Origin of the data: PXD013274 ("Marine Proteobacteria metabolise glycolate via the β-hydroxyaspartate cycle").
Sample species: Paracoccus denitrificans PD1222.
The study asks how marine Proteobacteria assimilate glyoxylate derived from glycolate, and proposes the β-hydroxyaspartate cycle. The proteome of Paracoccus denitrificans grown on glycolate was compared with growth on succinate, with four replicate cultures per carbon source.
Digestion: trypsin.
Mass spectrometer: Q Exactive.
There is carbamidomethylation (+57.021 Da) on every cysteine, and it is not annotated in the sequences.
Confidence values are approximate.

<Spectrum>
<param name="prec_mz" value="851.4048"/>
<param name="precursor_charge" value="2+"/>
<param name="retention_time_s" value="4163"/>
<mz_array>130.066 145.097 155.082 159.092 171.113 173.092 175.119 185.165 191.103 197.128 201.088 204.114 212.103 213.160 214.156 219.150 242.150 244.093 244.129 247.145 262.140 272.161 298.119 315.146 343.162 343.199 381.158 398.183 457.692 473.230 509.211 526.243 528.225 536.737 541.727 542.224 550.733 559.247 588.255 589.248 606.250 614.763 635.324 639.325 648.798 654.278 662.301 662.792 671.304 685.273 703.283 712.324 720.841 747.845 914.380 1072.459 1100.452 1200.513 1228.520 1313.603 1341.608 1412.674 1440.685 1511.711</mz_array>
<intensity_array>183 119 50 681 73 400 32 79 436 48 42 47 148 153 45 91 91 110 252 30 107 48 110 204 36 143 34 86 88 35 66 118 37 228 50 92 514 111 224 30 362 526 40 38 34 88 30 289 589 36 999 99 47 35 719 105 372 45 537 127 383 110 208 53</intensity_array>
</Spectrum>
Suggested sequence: RMGQDDPNWQLVATA
Estimated probability: 99%
Mods: none
Chemical formula: C72H112N22O24S
Calculated monoisotopic mass: 1700.7941 Da
Precursor mass error: +0.6 ppm
Intensity explained: 84%
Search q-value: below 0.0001
Matched peaks:
  159.09 Imm-W
  171.11 int. VA
  173.09 y2-H2O
  185.17 int. LV-CO
  191.10 y2
  212.10 int. PN
  213.16 int. LV
  214.16 int. QL-CO
  242.15 int. QL
  244.09 int. QD
  244.13 y3-H2O
  262.14 y3
  272.16 int. VAT
  315.15 int. WQ
  343.20 y4-H2O
  398.18 int. PNW
  457.69 b8++
  473.23 b4
  526.24 int. PNWQ
  541.73 b9-H2O++
  542.22 b9-NH3++
  550.73 b9++
  588.26 b5
  606.25 b10-NH3++
  614.76 b10++
  639.33 int. PNWQL
  662.30 b11-H2O++
  662.79 b11-NH3++
  671.30 b11++
  685.27 b6-H2O
  703.28 b6
  712.32 b12-NH3++
  720.84 b12++
  747.85 b13-NH3++
  914.38 b8
  1072.46 a9
  1100.45 b9
  1228.52 b10
  1313.60 a11
  1341.61 b11
  1511.71 b13